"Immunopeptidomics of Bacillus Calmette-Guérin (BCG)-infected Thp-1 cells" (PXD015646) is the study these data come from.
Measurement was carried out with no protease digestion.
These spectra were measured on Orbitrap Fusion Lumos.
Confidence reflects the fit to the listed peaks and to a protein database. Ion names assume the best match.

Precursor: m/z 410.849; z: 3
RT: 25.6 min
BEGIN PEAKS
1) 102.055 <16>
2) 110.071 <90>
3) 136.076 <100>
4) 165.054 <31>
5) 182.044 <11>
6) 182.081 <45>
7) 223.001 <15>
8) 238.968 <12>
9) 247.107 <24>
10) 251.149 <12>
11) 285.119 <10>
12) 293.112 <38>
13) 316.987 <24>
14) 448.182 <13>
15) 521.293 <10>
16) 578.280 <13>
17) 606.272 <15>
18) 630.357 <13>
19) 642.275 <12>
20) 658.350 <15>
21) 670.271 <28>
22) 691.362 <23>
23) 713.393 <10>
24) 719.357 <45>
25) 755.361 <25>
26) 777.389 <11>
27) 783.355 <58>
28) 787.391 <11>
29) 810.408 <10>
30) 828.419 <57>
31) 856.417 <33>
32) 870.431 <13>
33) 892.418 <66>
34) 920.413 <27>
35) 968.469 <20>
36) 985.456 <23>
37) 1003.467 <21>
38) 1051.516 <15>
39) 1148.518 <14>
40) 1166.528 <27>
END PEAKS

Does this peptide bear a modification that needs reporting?
Yes, it has oxidation on M2.

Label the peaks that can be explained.
182.08 [y1], 448.18 [y3], 968.47 [y7], 670.27 [b5], 783.36 [b6], 920.41 [b7], 293.11 [y2-H2O], 606.27 [b5-CH4SO], 719.36 [b6-CH4SO], 856.42 [b7-CH4SO], 985.46 [b8-CH4SO], 642.28 [a5], 755.36 [a6], 892.42 [a7], 521.29 [internal-NRHL], 102.06 [imm. E], 110.07 [imm. H], 136.08 [imm. Y]

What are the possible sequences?
DM[Oxidation]NRHLHEY
Confidence: almost certain, 99%
Other contenders: none

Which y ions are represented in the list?
y1, y3 and y7.

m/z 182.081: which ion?
m/z 182.081 = y1; the last residue (Y), charge 1+.

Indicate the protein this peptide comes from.
Non-homologous end joining factor IFFO1 (IFFO1, Q0D2I5, Homo sapiens), residues 490 to 498 (shared; other genes: 1).